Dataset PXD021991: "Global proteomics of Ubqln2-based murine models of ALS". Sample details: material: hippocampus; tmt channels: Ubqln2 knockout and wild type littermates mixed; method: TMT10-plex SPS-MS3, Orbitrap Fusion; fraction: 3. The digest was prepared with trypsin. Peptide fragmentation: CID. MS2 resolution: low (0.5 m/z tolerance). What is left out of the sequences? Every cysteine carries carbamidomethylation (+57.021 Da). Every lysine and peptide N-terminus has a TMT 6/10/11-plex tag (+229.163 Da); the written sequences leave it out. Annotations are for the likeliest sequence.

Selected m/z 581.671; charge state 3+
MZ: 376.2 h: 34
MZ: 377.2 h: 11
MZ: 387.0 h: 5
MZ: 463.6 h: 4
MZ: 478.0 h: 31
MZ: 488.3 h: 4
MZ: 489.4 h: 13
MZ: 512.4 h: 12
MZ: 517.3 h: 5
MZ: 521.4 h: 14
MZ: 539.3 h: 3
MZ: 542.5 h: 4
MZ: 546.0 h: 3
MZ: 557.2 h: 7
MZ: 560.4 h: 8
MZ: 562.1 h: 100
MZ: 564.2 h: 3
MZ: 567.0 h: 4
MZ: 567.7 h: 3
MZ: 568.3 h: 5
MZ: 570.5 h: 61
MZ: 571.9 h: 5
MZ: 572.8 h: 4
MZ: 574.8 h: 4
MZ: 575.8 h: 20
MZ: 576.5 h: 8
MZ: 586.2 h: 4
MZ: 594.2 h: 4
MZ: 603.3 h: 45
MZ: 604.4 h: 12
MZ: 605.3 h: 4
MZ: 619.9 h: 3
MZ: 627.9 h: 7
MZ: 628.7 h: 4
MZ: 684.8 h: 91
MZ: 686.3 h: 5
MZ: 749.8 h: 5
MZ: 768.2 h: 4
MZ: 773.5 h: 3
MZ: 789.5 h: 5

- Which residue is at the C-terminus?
  Lysine, symbol K.

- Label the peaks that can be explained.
  y1 +K at 376.2, y2 +I at 489.4, y3 +N at 603.3, y5 +SV at 789.5, y6++ +W at 488.3, b3 +NVN at 557.2, b5 +PN at 768.2, b6++ +W at 478.0, b7++ +S at 521.4, b8++ +V at 570.5, b10++ +NI at 684.8, b3-H2O at 539.3, b7-H2O++ at 512.4, b8-H2O++ at 562.1, parent-H2O+++ at 575.8, y1 iso1 at 377.2, y3 iso1 at 604.4

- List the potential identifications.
  NVNPNWSVNIK (confidence 99%)

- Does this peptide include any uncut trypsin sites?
  None were missed.

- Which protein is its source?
  Serine/threonine-protein kinase DCLK2 (Dclk2, Q6PGN3, Mus musculus), residues 160 to 170.

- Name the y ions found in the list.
  y1, y2, y3, y5 and y6.